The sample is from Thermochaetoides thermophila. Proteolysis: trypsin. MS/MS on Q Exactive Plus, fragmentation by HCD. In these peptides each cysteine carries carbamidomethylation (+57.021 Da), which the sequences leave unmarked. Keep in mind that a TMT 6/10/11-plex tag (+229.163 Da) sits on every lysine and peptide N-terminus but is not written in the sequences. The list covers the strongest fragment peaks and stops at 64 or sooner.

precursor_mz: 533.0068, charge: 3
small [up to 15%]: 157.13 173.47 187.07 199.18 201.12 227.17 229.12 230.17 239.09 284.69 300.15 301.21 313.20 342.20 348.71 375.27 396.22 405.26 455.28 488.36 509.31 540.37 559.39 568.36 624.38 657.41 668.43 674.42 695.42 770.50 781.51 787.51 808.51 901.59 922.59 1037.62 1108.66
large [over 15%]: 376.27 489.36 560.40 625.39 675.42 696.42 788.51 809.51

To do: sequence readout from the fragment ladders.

The neutral mass calculated from the precursor m/z 533.0068 and charge 3+ is 1595.999 Da.

Start at 19.018 (water plus a proton) and follow the y series from the C-terminus:
y1 376.27: +357.25 = K(+229.16)
y2 489.36: +113.09 = L/I
y3 560.40: +71.04 = A
y4 675.42: +115.02 = D
y5 788.51: +113.09 = L/I
y6 901.59: +113.08 = L/I
Taking the last y ion from MH+ leaves 695.42 = residues not identified by this step

We read the b series from the N-terminus, starting from a proton (1.007):
b1 301.21: +300.20 = A with the terminal +229.16
b3 455.28: +154.07 = perhaps G + P (order unknown)
b4 568.36: +113.08 = L/I
b5 625.39: +57.03 = G
b6 696.42: +71.03 = A
b7 809.51: +113.09 = L/I
b8 922.59: +113.08 = L/I
b9 1037.62: +115.03 = D
b10 1108.66: +71.04 = A
From the end of the b ladder to the whole peptide (MH+, less water): 470.34 = perhaps K(+229.16) + L/I (order unknown)

So far the sequence reads A(154.07 Da)LGALLDALK, with masses in place of the unread parts. Any L could be I.

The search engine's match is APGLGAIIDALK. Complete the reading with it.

154.07 = PG (calculated 154.074)
The peptide's calculated mass is 1596.002 Da.

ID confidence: high, 99%
Peak labels: 376.27 y1, 489.36 y2, 560.40 y3, 675.42 y4, 788.51 y5, 901.59 y6, 301.21 b1, 455.28 b3, 568.36 b4, 625.39 b5, 696.42 b6, 809.51 b7, 922.59 b8, 1037.62 b9, 1108.66 b10, 657.41 y4-18, 770.50 y5-18, 540.37 a4, 668.43 a6, 781.51 a7, 187.07 internal DA, 199.18 internal II-28, 201.12 internal ID-28, 227.17 internal II, 229.12 internal ID, 300.15 internal IDA, 342.20 internal IID, 396.22 internal PGLGA, 509.31 internal PGLGAI, 230.17 intact tag